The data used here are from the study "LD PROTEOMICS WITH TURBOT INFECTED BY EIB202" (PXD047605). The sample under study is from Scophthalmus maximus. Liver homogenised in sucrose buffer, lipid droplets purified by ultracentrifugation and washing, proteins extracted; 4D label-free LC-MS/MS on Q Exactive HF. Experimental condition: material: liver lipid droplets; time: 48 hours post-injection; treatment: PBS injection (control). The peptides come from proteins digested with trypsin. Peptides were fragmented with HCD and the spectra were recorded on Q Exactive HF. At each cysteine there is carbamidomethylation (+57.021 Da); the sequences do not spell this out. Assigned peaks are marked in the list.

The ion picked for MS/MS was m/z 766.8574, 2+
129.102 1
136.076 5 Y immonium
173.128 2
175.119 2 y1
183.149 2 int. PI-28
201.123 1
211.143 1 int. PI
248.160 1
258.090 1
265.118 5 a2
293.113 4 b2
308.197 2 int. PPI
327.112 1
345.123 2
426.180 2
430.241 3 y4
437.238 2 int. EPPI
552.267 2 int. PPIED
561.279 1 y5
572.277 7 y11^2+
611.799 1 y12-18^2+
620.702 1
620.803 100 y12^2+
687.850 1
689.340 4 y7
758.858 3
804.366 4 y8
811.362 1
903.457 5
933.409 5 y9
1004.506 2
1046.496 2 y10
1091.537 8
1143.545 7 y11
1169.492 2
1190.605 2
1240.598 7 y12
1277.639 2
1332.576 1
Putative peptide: YEPPIEDGAMPSAR
Conf.: 99%
Alternatives: none
Modified residues: none; Explained intensity: 80%; Cleavages seen: 9 of 13; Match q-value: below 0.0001; Observed mass: 1531.700 Da; Order taken from the database: Y1-E2, G8-A9, P11-A13